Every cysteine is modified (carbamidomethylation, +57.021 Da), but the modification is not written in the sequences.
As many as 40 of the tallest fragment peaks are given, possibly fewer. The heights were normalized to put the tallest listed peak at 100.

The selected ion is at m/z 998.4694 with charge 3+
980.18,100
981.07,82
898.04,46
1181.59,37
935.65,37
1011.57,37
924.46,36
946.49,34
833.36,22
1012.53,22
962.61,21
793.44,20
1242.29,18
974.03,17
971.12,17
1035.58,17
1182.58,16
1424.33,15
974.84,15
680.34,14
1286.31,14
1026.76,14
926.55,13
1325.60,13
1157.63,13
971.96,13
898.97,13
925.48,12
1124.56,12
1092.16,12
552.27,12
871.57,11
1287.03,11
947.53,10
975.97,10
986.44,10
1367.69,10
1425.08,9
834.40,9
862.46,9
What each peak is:
552.27 → y(4)
680.34 → y(5)
793.44 → y(6)
924.46 → y(7)
1011.57 → y(8)
1124.56 → y(9)
1181.59 → y(10)
974.03 → y(17)++
833.36 → b(8)
946.49 → b(9)
1325.60 → b(12)
871.57 → b(16)++
935.65 → b(18)++
1035.58 → b(20)++
1157.63 → b(22)++
1286.31 → b(24)++
1367.69 → b(25)++
1424.33 → b(26)++
862.46 → b(16)-H2O++
898.04 → b(17)-H2O++
926.55 → b(18)-H2O++
1092.16 → b(21)-H2O++
834.40 → b(8) isotope
925.48 → y(7) isotope
947.53 → b(9) isotope
1012.53 → y(8) isotope
1182.58 → y(10) isotope
Suggested sequence: VVGCSCAVITDYGEETAGLSMLQEYLK
Confidence: good, 90%
PTMs: only the fixed ones | Mass error: -0.1 ppm | Share of listed intensity explained: 61% | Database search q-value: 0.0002 | Protein match: 40S ribosomal protein S12 (CHLRE_04g214503v5, A8J9T0) | Protein positions: 112-138 | Protein's organism: Chlamydomonas reinhardtii | Order taken from the database: V1-V8, D11-Y12, G13-T16

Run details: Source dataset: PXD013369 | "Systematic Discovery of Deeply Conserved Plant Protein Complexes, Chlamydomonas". Source organism: Chlamydomonas reinhardtii. Co-fractionation mass spectrometry (CF-MS) of Chlamydomonas reinhardtii native protein extracts, used to find conserved plant protein complexes. Whole-organism extract of strain UTEX 90 was separated by size exclusion and by ion exchange chromatography. An attempted nuclear extract of the cell-wall-less strain UTEX 2337 was separated by size exclusion. Each fraction was analysed by LC-MS/MS. Conditions of this sample: run type: fraction series; strain: UTEX 2337 (cell wall-less); material: whole cells; extract: nuclear extract (CelLytic PN kit); method: size exclusion fractionation (BioSep-SEC-s4000), Orbitrap Fusion; fraction: 14. Digestion protease: trypsin. Fragments were measured at unit resolution, so match them within 0.5 m/z.